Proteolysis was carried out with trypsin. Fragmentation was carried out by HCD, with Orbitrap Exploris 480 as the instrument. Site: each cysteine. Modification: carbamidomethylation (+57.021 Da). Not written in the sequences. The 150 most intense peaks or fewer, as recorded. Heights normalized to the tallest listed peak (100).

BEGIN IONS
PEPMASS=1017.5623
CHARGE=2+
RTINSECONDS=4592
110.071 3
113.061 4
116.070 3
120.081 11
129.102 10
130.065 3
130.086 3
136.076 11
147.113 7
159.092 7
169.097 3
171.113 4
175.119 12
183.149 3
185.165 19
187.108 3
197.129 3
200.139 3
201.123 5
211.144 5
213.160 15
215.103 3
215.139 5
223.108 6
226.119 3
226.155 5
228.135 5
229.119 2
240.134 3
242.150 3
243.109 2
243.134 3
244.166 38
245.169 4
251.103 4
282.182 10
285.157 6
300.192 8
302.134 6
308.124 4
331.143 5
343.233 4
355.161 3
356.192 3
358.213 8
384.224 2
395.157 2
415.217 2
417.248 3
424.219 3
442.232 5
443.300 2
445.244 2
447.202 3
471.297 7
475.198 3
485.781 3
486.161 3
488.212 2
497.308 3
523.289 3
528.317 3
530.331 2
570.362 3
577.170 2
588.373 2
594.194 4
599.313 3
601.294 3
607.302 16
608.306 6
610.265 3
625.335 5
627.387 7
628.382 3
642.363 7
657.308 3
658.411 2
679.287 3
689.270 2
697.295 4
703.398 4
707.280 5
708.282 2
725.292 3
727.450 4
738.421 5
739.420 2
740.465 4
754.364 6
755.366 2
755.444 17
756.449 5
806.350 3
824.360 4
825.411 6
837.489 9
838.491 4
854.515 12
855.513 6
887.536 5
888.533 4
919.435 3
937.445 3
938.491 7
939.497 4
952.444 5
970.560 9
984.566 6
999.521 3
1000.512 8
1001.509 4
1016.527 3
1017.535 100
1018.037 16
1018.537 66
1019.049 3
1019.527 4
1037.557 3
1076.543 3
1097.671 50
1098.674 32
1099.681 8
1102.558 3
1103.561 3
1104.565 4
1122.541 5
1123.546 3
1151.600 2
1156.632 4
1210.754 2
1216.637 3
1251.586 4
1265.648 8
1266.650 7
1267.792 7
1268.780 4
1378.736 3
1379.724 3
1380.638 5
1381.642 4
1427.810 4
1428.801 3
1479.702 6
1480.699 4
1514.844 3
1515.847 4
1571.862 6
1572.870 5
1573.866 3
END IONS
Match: IVSYGSCGLPLFLGNLVPK (high, 99%)
Formula: C95H152N22O25S | Theoretical neutral mass: 2033.1020 Da | Share of listed intensity explained: 40% | Neutral mass: 2033.110 Da | Order not fixed by the main ion series: I1-V2, C7-G8, P10-L11, N15-L16
Peak labels:
1097.671: y10
244.166: y2
1098.674: y10 iso1
185.165: a2
213.160: b2
136.076: Imm-Y
120.081: Imm-F
282.182: b3-H2O
129.102: y1-H2O
300.192: b3
1099.681: y10 iso2
358.213: int(PLF)
627.387: y6
471.297: int(LPLF)
147.113: y1
642.363: int(PLFLGN)
223.108: int(SY-CO)
285.157: int(LGN)
1571.862: y15
1572.870: y15 iso1
211.144: int(LP)
226.155: y2-H2O
331.143: int(CGL)
228.135: int(NL)
887.536: y8
308.124: int(SYG)
1427.810: y13
171.113: int(GL)
245.169: y2 iso1
343.233: y3
1515.847: y14 iso1
251.103: int(SY)
740.465: y7
888.533: y8 iso1
824.360: b8
187.108: int(VS)
183.149: int(LP-CO)
200.139: int(NL-CO)
919.435: b9-H2O
169.097: int(VS-H2O)
1514.844: y14
528.317: int(PLFLG)
197.129: int(VP)
937.445: b9
1573.866: y15 iso2
806.350: b8-H2O
570.362: y5
130.086: y1-NH3
1428.801: y13 iso1
395.157: int(SYGS)
384.224: int(GNLV)
1210.754: y11
445.244: b4-H2O
Probable second peptide in the scan: SDVINQINNVLAFPGMFR [z=2] - y1 175.119, b3 302.134, b4 415.217, y5 607.302, y7 825.411, y8 938.491, y9 1037.557, y10 1151.600, y11 1265.648, y12 1378.736